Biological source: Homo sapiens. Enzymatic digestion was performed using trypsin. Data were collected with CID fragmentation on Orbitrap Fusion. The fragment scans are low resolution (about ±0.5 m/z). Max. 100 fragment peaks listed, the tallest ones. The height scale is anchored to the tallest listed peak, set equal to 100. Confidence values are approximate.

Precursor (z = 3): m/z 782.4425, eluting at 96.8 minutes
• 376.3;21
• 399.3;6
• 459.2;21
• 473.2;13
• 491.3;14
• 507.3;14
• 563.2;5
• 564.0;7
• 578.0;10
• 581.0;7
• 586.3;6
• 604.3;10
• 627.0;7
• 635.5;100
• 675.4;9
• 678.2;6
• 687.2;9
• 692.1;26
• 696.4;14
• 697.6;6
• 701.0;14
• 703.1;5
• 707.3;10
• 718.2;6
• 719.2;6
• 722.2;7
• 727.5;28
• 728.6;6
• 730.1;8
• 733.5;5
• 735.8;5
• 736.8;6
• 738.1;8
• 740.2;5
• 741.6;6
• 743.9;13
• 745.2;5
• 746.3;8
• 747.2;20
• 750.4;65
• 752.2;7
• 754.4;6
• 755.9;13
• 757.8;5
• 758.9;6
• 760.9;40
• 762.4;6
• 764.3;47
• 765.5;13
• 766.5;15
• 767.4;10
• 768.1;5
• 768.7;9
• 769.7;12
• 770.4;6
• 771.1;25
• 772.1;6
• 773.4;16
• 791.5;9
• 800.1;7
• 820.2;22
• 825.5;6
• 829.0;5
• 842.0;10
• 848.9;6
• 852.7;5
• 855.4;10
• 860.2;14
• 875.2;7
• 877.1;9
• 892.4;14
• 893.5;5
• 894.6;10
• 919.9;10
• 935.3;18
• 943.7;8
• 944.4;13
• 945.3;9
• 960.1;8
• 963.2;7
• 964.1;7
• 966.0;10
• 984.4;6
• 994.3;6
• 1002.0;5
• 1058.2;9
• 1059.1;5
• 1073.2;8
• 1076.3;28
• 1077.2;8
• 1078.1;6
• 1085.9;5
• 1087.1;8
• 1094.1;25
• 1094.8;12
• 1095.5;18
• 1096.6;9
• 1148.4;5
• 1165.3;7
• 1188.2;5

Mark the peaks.
376.3  y1
507.3  y2
707.3  y4
764.3  y5
892.4  y6
459.2  b2
578.0  b6^2+
635.5  b7^2+
692.1  b8^2+
727.5  b9^2+
791.5  b10^2+
820.2  b11^2+
855.4  b12^2+
919.9  b13^2+
944.4  y13^2+ or b4
765.5  y5 isotope
893.5  y6 isotope

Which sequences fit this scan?
[+229.1629]-NDQK[+229.1629]PLDLAQGAEMK[+229.1629] (99%)